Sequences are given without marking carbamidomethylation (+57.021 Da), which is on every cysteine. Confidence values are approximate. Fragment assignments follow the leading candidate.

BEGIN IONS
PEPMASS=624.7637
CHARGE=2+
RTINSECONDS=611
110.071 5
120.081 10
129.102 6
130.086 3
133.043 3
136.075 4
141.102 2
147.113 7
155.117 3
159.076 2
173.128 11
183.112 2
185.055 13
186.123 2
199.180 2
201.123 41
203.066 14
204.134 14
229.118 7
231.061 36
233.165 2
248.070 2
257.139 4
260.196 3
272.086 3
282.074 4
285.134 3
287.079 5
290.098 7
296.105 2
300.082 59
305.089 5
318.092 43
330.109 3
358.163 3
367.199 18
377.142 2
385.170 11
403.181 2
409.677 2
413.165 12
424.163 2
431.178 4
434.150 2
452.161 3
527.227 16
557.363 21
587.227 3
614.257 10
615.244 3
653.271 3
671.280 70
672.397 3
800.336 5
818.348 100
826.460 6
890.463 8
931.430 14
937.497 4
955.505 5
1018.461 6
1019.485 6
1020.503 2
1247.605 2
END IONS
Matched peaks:
* 120.08 = imm(F)
* 129.10 = y1-H2O
* 130.09 = y1-NH3
* 133.04 = imm(C(cam))
* 136.08 = imm(Y)
* 147.11 = y1
* 173.13 = int SL-CO
* 183.11 = int SL-H2O
* 186.12 = y2-H2O
* 201.12 = int SL
* 203.07 = a2
* 204.13 = y2
* 231.06 = b2
* 248.07 = int SC
* 287.08 = int GSC-H2O
* 290.10 = a3
* 300.08 = b3-H2O
* 305.09 = int GSC
* 318.09 = b3
* 367.20 = y3
* 403.18 = a4
* 409.68 = y7^2
* 413.17 = b4-H2O
* 431.18 = b4
* 452.16 = int FGSC
* 527.23 = y4
* 614.26 = y5
* 653.27 = y6-H2O
* 671.28 = y6
* 800.34 = y7-H2O
* 818.35 = y7
* 931.43 = y8
* 1018.46 = y9
Best match: DDSLFGSCYGK
Est. probability: 99%
Competing matches: none in contention
Formula: C53H77N13O20S; Monoisotopic mass: 1247.5129 Da; Precursor error: -0.0 ppm; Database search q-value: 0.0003; Measured neutral mass: 1247.513 Da; Order not shown by the fragments: none

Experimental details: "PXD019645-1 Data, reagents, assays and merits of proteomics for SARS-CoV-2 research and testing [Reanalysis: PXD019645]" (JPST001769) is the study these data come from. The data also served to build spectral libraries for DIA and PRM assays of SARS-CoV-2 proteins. Proteins were digested with trypsin. Note that the instrument was Orbitrap Fusion Lumos.